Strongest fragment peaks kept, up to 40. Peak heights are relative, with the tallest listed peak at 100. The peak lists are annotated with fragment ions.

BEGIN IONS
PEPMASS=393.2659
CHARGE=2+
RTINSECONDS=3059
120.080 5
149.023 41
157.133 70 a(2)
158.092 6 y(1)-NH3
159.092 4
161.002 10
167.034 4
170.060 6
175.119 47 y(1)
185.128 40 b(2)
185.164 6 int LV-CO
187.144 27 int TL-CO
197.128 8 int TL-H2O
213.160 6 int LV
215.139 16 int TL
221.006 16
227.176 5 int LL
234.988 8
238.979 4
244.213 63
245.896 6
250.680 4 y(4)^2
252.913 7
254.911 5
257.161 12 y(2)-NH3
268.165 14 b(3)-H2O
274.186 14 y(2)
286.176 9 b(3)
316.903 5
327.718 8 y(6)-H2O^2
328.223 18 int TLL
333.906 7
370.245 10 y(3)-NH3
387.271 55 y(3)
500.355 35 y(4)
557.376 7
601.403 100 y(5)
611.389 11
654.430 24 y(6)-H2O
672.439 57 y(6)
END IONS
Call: LATLLVR - 99%
Modified residues: none
Calculated monoisotopic mass: 784.5171 Da
Mass error: +0.2 ppm
Backbone bonds with an ion: 6 of 6
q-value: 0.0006
From protein: ubiquitinyl hydrolase 1 (PTSG_09392, F2UMH7)
Position in protein: 1969-1975

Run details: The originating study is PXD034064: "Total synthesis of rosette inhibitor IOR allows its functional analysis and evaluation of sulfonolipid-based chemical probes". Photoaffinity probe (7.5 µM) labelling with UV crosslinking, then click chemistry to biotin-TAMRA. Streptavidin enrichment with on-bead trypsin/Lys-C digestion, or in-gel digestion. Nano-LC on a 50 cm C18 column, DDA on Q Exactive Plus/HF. The protein sample was treated with trypsin for digestion.